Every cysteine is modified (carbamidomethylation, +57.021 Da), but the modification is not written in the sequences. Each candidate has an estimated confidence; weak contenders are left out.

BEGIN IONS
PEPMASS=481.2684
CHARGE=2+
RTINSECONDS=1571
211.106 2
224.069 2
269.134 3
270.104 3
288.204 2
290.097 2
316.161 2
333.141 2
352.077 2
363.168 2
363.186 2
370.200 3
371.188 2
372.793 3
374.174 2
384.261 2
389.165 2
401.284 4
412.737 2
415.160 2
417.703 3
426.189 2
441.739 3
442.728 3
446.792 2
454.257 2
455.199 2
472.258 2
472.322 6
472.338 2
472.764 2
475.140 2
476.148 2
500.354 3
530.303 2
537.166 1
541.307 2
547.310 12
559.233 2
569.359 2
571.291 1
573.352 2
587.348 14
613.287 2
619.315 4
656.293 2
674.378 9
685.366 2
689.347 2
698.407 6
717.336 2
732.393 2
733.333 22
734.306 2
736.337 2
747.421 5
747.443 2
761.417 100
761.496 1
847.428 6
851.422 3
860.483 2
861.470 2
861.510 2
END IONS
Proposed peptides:
* TVSSDAIIR (0.99)
Modified residues: none | Error: -1.8 ppm | Bonds covered: 7 of 8 | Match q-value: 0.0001 | From protein: CBS domain-containing protein (SAMN05444388_101878, A0A1M5HIM7) | Residues: 91-99 | Species: Flavobacterium johnsoniae | Precursor neutral mass: 960.522 Da | Order taken from the database: I8-R9
Fragment matches:
| m/z | ion |
|---|---|
| 761.417 | y7 |
| 587.348 | y5 |
| 674.378 | y6 |
| 472.322 | y4 |
| 401.284 | y3 |
| 472.764 | precursor-NH3^2 |
| 472.258 | precursor-H2O^2 |
| 384.261 | y3-NH3 |
| 290.097 | SSD internal |
| 389.165 | VSSD internal |
| 288.204 | y2 |
| 860.483 | y8 |

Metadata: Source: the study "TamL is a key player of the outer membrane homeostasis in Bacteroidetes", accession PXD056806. The biological source of the sample is Flavobacterium johnsoniae. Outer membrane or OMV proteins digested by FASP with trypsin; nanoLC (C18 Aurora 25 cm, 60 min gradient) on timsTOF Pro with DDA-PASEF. The sample: medium: CYE medium. The digestion used trypsin. Analysis was carried out on timsTOF Pro.